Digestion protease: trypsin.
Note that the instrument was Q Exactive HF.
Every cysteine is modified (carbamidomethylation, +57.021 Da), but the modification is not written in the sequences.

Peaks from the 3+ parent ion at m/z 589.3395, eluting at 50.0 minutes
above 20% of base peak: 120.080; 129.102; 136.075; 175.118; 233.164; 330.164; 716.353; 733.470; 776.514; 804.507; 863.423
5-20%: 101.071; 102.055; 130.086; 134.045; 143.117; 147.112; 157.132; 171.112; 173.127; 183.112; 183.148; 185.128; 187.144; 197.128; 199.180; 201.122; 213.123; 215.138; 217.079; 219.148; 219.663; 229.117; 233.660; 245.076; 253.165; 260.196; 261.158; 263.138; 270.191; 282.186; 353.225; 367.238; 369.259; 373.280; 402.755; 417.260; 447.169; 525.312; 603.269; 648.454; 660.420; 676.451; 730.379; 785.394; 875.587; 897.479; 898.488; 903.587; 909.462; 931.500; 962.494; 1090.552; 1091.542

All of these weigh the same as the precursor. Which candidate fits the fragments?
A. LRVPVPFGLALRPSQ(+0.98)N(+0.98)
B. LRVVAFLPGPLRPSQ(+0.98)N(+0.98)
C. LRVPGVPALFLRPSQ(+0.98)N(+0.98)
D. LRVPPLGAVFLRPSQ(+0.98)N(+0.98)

It's D: LRVPPLGAVFLRPSQ(+0.98)N(+0.98). Matching the b and y ions to the spectrum gives 8 for A, 7 for B, 10 for C and 18 for D.

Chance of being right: 0.98
Labelled peaks:
mz,ion
120.080,imm F
863.423,y7
804.507,b8
716.353,y6
733.470,b7
776.514,a8
233.164,internal FL-CO
603.269,y5
962.494,y8
447.169,y4
369.259,b3
233.660,b4^2
660.420,b12^2
261.158,internal FL
1090.552,y10
367.238,b7^2
903.587,b9
143.117,internal LG-CO
417.260,internal FLR
253.165,b2-NH3
217.079,internal SQ(+0.98)
134.045,y1
171.112,internal LG
282.186,b5^2
676.451,b6
402.755,b8^2
197.128,internal VP
270.191,b2
648.454,a6
245.076,y2-H2O